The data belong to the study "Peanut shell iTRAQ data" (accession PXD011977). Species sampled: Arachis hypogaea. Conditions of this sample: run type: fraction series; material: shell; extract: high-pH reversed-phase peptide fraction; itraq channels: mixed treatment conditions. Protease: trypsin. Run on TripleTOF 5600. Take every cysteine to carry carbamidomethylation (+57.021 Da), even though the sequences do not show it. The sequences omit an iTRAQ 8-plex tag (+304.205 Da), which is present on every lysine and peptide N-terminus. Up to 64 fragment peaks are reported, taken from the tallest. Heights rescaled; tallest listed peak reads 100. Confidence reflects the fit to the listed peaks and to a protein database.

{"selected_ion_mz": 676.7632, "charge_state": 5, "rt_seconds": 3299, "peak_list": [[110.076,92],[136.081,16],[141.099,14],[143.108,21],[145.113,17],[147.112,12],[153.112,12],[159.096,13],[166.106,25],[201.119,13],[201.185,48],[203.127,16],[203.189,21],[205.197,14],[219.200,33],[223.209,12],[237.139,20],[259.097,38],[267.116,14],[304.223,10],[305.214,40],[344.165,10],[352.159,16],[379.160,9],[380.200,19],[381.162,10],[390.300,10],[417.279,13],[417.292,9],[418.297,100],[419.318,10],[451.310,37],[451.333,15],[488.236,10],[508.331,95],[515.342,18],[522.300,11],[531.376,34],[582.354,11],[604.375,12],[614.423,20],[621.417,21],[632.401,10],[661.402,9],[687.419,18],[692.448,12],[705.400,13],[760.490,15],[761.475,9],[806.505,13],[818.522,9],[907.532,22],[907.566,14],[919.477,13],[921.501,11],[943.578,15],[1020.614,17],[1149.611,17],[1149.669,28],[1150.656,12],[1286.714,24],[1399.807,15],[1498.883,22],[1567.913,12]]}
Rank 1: LLTQFLEHLVSEGSQDVHVHNALGK - 99%
Mods: only the fixed ones
Error: -21.1 ppm
Bonds covered: 15 of 24
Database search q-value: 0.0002
Neutral mass: 3378.780 Da
Peak identities:
451.31: y1
508.33: y2
621.42: y3
692.45: y4
806.51: y5
943.58: y6
418.30: b1
531.38: b2
760.49: b4
907.57: b5
1020.61: b6
1149.67: b7
1286.71: b8
1399.81: b9
1498.88: b10
614.42: b3-18
1567.91: b11-18
921.50: b14-17^2
390.30: a1
352.16: int. DVH
488.24: int. HVHN